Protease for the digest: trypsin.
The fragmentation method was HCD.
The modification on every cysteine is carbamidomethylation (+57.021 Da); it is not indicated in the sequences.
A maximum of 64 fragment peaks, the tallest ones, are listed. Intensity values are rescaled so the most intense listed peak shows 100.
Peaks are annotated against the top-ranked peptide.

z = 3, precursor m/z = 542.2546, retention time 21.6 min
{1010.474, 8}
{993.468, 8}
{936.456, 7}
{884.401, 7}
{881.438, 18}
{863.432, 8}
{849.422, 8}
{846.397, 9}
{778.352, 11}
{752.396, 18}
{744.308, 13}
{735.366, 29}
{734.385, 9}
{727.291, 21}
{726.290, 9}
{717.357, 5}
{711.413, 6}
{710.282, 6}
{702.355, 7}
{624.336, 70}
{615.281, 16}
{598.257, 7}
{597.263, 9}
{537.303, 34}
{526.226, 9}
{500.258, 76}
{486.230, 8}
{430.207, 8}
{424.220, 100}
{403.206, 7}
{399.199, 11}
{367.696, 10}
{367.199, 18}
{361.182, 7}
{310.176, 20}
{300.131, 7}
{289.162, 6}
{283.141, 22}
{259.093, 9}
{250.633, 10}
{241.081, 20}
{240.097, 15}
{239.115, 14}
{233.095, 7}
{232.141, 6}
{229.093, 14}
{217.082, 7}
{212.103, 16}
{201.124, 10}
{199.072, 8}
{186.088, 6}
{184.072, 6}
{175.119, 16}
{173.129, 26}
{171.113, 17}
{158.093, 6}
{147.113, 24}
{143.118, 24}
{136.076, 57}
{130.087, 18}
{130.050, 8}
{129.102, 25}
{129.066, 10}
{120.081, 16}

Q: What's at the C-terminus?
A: Lysine, written K.

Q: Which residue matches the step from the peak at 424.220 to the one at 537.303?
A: Here the gap is 113.083, a match for leucine or isoleucine (L/I) with its residue mass of 113.084.

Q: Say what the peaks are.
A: 129.102 y1-H2O+, 130.087 y1-NH3+, 136.076 imm Y, 143.118 a2+, 147.113 y1+, 158.093 int AN-CO, 171.113 b2+, 173.129 int SI-CO, 186.088 int AN, 199.072 int SE-H2O, 201.124 int SI, 217.082 int SE, 229.093 int NN, 241.081 int EE-H2O, 259.093 int EE, 300.131 int ANN, 310.176 y2+, 367.199 y3+, 367.696 y7-H2O++, 399.199 b4+, 424.220 y4+, 486.230 b5+, 537.303 y5+, 597.263 b6-H2O+, 624.336 y6+, 727.291 b7-NH3+, 734.385 y7-H2O+, 735.366 y7-NH3+, 752.396 y7+, 863.432 y8-H2O+, 881.438 y8+, 1010.474 y9+

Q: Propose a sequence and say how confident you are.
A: VANNSEEEQSIGGYK
Assignment confidence: 99%
Likely co-fragmented peptide: THSEAMSVYDPNGGR [z=3] - 175.119 y1+, 232.141 y2+, 239.115 b2+, 289.162 y3+, 403.206 y4+, 500.258 y5+, 526.226 b5+, 615.281 y6+, 778.352 y7+